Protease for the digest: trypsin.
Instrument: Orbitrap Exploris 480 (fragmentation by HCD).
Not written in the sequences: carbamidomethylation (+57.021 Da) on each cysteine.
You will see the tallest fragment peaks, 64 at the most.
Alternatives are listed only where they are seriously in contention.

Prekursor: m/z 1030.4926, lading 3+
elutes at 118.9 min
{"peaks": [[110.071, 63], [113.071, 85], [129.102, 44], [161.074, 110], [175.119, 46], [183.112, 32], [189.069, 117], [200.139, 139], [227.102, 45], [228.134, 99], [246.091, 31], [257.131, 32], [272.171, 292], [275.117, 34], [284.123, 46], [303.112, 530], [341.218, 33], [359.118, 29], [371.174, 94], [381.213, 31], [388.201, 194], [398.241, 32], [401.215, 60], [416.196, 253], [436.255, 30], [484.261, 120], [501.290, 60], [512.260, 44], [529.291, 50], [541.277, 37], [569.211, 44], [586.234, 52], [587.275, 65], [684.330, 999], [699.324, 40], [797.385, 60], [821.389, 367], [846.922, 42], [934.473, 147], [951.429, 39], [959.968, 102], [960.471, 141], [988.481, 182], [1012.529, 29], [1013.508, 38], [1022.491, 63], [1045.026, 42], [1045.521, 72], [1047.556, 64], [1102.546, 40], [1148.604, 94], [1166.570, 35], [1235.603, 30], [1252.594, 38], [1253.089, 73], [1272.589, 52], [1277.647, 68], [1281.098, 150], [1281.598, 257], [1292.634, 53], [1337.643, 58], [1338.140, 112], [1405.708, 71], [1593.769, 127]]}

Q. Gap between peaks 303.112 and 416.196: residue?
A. The two peaks differ by 113.084; this matches leucine or isoleucine (L/I), residue mass 113.084.

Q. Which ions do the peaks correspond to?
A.
m/z 175.12: y1 +R
m/z 272.17: y2 +P
m/z 401.22: y3 +E
m/z 587.28: y5 +GE
m/z 684.33: y6 +P
m/z 821.39: y7 +H
m/z 934.47: y8 +L
m/z 1047.56: y9 +L
m/z 1148.60: y10 +T
m/z 1277.65: y11 +E
m/z 1405.71: y12 +Q
m/z 1593.77: y14 +GM
m/z 797.39: y14(2+)
m/z 846.92: y15(2+) +V
m/z 959.97: y17(2+) +PE
m/z 988.48: y18(2+) +G
m/z 1045.03: y19(2+) +L
m/z 1166.57: y21(2+) +EN
m/z 1252.59: y23(2+) +GD
m/z 1281.10: y24(2+) +G
m/z 1337.64: y25(2+) +L
m/z 189.07: b2 +GM
m/z 303.11: b3 +N
m/z 416.20: b4 +L
m/z 1272.59: y24-NH3(2+)
m/z 161.07: a2
m/z 275.12: a3
m/z 388.20: a4
m/z 200.14: internal NL-CO
m/z 227.10: internal PE
m/z 228.13: internal NL
m/z 246.09: internal MN
m/z 284.12: internal GPE
m/z 341.22: internal NLL
m/z 359.12: internal DEN
m/z 398.24: internal NLLG
m/z 110.07: imm(H)
m/z 960.47: y17(2+) iso1
m/z 1045.52: y19(2+) iso1
m/z 1253.09: y23(2+) iso1
m/z 1281.60: y24(2+) iso1
m/z 1338.14: y25(2+) iso1

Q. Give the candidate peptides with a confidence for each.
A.
#1 GMNLLGGDENLGPEVGMQETLLHPGEEPR	99%

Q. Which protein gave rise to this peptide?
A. Protein SON (Son, Q9QX47), residues 1515 to 1543.

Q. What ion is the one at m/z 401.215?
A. The peak at m/z 401.215 is the ion y3, which here means the last 3 residues (EPR), charge 1+.

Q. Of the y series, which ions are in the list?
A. y1, y2, y3, y5, y6, y7, y8, y9, y10, y11, y12, y14, y15, y17, y18, y19, y21, y23, y24 and y25.